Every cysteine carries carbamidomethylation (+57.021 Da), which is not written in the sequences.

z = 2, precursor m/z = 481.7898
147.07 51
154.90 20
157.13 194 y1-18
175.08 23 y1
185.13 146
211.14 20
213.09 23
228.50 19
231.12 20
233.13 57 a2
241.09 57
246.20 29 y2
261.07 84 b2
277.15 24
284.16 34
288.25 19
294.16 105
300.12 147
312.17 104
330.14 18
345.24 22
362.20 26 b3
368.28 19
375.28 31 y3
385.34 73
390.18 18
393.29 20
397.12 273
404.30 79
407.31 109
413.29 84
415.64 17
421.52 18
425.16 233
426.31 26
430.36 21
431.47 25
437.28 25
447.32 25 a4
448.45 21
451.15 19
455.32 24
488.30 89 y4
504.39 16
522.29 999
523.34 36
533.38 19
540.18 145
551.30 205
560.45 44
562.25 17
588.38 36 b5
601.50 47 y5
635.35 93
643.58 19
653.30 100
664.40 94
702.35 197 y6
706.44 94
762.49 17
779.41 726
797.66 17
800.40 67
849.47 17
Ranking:
1. FLTLIEAR (confidence 0.90)
PTMs: none; Elemental formula: C45H75N11O12; Error: +5.6 ppm; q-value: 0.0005; Measured neutral mass: 961.565 Da; Order taken from the database: F1-L2

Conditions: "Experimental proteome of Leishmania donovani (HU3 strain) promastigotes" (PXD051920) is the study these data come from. The material is from Leishmania donovani. Proteolytic enzyme: trypsin. For these measurements the instrument was LTQ Orbitrap Velos. Fragment m/z values are accurate only to about 0.5.